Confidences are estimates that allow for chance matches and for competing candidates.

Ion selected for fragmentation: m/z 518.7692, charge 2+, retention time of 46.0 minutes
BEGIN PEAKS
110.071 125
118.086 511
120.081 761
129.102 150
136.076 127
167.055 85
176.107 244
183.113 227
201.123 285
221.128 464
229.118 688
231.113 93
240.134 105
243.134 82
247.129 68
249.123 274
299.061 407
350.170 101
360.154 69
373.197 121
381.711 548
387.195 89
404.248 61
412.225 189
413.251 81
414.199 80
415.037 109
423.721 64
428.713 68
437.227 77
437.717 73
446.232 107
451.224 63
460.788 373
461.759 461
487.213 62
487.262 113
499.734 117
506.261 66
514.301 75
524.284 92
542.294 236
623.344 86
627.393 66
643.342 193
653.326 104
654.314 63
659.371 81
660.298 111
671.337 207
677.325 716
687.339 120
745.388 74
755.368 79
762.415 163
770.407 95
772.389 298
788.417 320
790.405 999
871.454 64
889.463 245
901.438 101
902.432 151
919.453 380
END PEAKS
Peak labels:
m/z 118.086: y1
m/z 120.081: F immonium
m/z 221.128: a2
m/z 229.118: y2-18
m/z 231.113: b2-18
m/z 243.134: LE internal
m/z 247.129: y2
m/z 249.123: b2
m/z 350.170: a3
m/z 360.154: b3-18
m/z 387.195: b7-17(2+)
m/z 413.251: KGNL internal
m/z 414.199: GNLE internal
m/z 451.224: b8-18(2+)
m/z 506.261: b4
m/z 659.371: y6
m/z 660.298: b6-17
m/z 677.325: b6
m/z 762.415: a7
m/z 770.407: y7-18
m/z 788.417: y7
m/z 790.405: b7
m/z 871.454: y8-18
m/z 889.463: y8
m/z 901.438: b8-18
m/z 902.432: b8-17
m/z 919.453: b8
Best hit: FTEKGNLEV
Confidence: 0.99
PTMs: none
Calculated monoisotopic mass: 1035.5237 Da
Precursor mass error: +0.2 ppm
Intensity explained: 54%
Backbone bonds with an ion: 7 of 8
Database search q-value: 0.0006
Residues whose order the peaks leave open: G5-N6

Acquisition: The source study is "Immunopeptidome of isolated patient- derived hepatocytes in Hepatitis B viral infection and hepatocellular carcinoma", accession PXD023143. The sample comes from Homo sapiens. Conditions of this sample: extract: HLA-I bound peptides (immunoprecipitation). Proteolytic digestion was not part of the sample preparation. Spectra from Orbitrap Fusion Lumos, fragmentation method HCD.